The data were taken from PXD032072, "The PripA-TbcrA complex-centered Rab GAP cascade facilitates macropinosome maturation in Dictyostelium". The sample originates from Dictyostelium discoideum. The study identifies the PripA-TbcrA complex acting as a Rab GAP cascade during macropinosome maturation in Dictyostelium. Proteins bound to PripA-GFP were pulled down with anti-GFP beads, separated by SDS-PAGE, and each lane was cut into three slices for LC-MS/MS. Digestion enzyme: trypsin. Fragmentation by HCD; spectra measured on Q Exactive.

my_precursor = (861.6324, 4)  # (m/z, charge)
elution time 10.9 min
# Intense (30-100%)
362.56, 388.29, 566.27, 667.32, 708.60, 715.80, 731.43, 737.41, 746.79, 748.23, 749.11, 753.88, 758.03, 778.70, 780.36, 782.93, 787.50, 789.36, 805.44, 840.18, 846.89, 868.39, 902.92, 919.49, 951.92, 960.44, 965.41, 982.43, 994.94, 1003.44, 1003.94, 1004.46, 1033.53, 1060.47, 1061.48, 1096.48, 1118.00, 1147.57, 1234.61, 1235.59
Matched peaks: 388.29 is y3; 805.44 is y7; 919.49 is y8; 1033.53 is y9; 1147.57 is y10; 1234.61 is y11; 902.92 is y16 2+; 1003.44 is y18 2+; 1060.47 is y19 2+; 566.27 is b7; 667.32 is b8; 868.39 is b10; 982.43 is b11; 1096.48 is b12; 780.36 is y14-NH3 2+; 994.94 is y18-NH3 2+; 965.41 is b11-NH3; 1003.94 is y18 2+ 13C
Interpretation: GGGSGIHTNSNNNNNSNNNNNNSNNNSNTDKIK (0.90)
Mods: none | Calculated monoisotopic mass: 3442.4827 Da | Explained intensity: 44% | From protein: PH domain-containing protein DDB_G0275795 (DDB_G0275795, Q1ZXL0) | Organism: Dictyostelium discoideum | Order not fixed by the main ion series: G1-H7, N9-S10, S16-N17, S27-D30, K31-K33